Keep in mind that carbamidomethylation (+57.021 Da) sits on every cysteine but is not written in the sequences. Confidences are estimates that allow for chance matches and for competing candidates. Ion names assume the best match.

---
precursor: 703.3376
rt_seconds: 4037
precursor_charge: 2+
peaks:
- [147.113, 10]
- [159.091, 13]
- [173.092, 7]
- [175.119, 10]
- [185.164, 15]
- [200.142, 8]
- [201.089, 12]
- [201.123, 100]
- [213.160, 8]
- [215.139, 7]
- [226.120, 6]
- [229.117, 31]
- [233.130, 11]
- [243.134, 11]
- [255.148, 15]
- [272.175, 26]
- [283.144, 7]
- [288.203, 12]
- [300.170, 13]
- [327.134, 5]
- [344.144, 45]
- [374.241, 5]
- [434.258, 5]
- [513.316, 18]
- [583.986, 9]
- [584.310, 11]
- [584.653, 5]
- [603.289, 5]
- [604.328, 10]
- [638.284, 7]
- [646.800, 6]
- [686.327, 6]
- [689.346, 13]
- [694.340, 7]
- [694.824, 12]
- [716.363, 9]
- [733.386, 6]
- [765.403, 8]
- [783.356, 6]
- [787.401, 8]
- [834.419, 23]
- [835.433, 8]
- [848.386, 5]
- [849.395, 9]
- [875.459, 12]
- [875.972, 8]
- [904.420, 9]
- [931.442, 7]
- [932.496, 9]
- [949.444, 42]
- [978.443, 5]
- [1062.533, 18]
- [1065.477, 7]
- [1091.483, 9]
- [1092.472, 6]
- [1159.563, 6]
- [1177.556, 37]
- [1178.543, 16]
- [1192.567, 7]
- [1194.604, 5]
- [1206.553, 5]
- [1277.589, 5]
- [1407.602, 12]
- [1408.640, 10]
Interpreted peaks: 147.113: y1, 374.241: y3, 604.328: y5, 834.419: y7, 949.444: y8, 1062.533: y9, 1177.556: y10, 229.117: b2, 344.144: b3, 931.442: y8-H2O, 201.123: a2, 694.340: precursor-H2O 2+, 694.824: precursor-NH3 2+
Best match: DIDLDTETEQVK 0.99
Modified residues: none | Elemental formula: C58H96N14O26 | Mass error: -1.0 ppm | Intensity explained: 43% | Bonds covered: 7 of 11 | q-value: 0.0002 | Protein match: Monofunctional C1-tetrahydrofolate synthase, mitochondrial (Mthfd1l, G3GU10) | Protein positions: 961-972 | Species: Cricetulus griseus | Precursor neutral mass: 1404.661 Da

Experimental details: Species sampled: Cricetulus griseus. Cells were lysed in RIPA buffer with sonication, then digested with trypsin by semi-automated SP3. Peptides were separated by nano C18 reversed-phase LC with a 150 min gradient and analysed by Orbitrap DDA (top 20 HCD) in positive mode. Sample conditions: strain: CHO-K1 (monoclonal antibody producing); material: cells; medium: SFM-II; treatment: temperature shift to 31 °C. For digestion, trypsin was used. Spectra were acquired by HCD fragmentation; the instrument was Orbitrap Eclipse.